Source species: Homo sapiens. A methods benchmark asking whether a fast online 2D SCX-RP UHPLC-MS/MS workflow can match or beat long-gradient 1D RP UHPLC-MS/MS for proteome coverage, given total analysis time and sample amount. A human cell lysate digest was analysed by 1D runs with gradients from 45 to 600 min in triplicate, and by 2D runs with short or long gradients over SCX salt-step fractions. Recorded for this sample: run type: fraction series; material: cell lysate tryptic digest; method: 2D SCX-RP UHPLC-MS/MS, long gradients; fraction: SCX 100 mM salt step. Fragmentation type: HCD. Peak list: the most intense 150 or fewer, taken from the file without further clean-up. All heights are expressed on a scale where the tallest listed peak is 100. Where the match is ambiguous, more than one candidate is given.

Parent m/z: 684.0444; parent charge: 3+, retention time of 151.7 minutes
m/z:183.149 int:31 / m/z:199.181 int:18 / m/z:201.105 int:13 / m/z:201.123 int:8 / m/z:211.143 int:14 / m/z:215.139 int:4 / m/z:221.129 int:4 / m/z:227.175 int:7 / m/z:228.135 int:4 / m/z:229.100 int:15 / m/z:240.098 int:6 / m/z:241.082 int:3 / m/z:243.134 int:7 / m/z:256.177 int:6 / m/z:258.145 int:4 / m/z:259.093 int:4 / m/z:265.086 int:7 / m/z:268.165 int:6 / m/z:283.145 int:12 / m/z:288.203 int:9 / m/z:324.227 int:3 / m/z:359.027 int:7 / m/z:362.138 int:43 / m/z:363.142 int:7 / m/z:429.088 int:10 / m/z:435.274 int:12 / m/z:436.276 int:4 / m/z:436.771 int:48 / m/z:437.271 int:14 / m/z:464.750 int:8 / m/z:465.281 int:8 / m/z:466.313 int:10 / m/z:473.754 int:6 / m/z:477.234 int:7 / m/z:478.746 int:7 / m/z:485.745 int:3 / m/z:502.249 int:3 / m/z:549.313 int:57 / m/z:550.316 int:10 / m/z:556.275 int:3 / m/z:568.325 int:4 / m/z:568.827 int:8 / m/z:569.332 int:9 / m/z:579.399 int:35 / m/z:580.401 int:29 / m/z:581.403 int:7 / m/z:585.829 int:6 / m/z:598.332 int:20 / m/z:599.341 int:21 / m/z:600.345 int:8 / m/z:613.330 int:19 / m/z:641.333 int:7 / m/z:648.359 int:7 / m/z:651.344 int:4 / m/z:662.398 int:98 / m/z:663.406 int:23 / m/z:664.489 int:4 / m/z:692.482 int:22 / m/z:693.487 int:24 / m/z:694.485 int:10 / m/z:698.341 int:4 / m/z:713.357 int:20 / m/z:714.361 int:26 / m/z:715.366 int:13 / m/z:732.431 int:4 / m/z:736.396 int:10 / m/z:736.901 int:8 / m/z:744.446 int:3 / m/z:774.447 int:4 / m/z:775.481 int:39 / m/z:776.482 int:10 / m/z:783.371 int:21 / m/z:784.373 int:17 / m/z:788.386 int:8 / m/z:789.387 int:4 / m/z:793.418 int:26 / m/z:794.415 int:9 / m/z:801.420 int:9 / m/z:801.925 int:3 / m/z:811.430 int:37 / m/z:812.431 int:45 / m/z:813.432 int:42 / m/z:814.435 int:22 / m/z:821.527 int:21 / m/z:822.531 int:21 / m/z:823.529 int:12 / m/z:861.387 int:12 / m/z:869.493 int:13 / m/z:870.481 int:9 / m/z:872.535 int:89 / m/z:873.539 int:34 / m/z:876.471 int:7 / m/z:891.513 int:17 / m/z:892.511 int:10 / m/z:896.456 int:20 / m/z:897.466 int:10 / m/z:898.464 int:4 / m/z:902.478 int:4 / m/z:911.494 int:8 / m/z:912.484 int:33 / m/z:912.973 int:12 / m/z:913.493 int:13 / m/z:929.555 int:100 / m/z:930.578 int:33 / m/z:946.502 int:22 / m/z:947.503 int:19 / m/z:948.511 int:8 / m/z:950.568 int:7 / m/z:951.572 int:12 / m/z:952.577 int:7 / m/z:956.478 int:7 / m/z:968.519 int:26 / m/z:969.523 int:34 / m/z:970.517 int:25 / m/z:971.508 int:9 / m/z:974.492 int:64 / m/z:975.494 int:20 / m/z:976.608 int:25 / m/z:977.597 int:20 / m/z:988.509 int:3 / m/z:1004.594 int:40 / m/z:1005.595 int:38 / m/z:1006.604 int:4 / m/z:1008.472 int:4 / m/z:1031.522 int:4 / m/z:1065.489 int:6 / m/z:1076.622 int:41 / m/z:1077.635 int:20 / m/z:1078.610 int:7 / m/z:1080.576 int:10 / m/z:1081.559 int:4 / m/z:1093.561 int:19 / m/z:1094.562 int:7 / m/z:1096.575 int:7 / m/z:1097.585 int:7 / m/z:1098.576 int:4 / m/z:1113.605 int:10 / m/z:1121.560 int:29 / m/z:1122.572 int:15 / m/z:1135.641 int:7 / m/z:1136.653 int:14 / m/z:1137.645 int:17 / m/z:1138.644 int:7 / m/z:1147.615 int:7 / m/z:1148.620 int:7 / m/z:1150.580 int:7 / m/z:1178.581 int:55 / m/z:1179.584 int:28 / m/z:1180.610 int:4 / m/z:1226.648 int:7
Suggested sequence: LIDRDPTYFGPILNFLR
ID confidence: 99%
Formula: C97H148N24O25
Calculated mass: 2049.1047 Da
Precursor error: +3.2 ppm
Bonds covered: 11 of 16
Source protein: BTB/POZ domain-containing protein KCTD17 (KCTD17, Q8N5Z5)
Protein positions: 70-86
Neutral mass: 2049.111 Da
Matched peaks: 183.149 -> internal PI-CO, 199.181 -> a2, 211.143 -> internal PI, 227.175 -> b2, 228.135 -> internal LN, 268.165 -> internal GPI, 288.203 -> y2, 324.227 -> internal PIL, 435.274 -> y3, 436.276 -> y3 isotope, 436.771 -> y7++, 437.271 -> y7++ isotope, 465.281 -> y8++, 478.746 -> b8-H2O++, 549.313 -> y4, 550.316 -> y4 isotope, 613.330 -> b5, 662.398 -> y5, 663.406 -> y5 isotope, 775.481 -> y6, 776.482 -> y6 isotope, 793.418 -> b7-H2O, 794.415 -> b7-H2O isotope, 811.430 -> b7, 872.535 -> y7, 873.539 -> y7 isotope, 929.555 -> y8, 946.502 -> a8, 947.503 -> a8 isotope, 948.511 -> a8 2nd isotope, 956.478 -> b8-H2O, 974.492 -> b8, 975.494 -> b8 isotope, 1076.622 -> y9, 1093.561 -> a9, 1094.562 -> a9 isotope, 1121.560 -> b9, 1122.572 -> b9 isotope, 1150.580 -> a10, 1178.581 -> b10, 1179.584 -> b10 isotope
Looks chimeric with: RVPLLLEEQGVVDYFLR (3+), giving 256.177 -> b2, 466.313 -> b4, 579.399 -> b5, 598.332 -> y4, 692.482 -> b6, 713.357 -> y5, 812.431 -> y6, 821.527 -> b7, 911.494 -> y7, 950.568 -> b8, 968.519 -> y8, 1096.575 -> y9, 1135.641 -> b10